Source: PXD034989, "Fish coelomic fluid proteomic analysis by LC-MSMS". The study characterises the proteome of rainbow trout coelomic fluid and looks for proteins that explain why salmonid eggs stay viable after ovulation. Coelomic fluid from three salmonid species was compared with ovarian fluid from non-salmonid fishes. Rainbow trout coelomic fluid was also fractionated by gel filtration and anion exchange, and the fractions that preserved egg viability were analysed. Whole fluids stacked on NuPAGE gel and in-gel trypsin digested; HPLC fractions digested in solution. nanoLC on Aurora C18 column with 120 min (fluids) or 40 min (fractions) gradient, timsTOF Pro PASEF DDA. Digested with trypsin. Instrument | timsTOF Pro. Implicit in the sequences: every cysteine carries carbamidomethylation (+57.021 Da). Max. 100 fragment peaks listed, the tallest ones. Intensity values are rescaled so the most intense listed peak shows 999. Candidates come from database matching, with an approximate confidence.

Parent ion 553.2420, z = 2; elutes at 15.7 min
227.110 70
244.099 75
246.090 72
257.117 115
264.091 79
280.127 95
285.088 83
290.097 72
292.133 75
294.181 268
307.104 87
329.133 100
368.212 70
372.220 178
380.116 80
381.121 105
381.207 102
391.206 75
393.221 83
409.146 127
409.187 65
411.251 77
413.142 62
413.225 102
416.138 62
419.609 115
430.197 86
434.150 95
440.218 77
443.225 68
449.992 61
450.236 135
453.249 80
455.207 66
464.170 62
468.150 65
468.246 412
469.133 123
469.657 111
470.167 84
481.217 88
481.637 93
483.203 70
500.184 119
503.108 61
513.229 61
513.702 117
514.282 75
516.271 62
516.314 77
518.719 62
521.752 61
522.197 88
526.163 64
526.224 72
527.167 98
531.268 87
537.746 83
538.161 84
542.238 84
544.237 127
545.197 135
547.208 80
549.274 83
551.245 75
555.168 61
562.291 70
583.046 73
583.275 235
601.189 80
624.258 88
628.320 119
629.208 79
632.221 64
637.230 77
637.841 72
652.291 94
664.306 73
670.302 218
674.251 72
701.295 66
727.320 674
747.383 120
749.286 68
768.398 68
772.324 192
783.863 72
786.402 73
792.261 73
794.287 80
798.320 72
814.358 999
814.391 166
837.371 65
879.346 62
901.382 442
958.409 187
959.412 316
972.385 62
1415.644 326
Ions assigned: y2 +FK (294.181), y3 +S (381.207), y4 +S (468.246), y5 +D (583.275), y6 +S (670.302), y7 +G (727.320), y8 +S (814.358), y9 +S (901.382), y10 +G (958.409), b3 +FGS (292.133), y4-18 (450.236), y6-18 (652.291), b9-18 (794.287), p-18^2 (544.237), internal SDS (290.097)
Candidate sequences:
* FGSSGSDSSFK | very strong
Modified residues: none | Formula: C47H68N12O19 | Precursor error: -2.6 ppm | Matched intensity: 35% | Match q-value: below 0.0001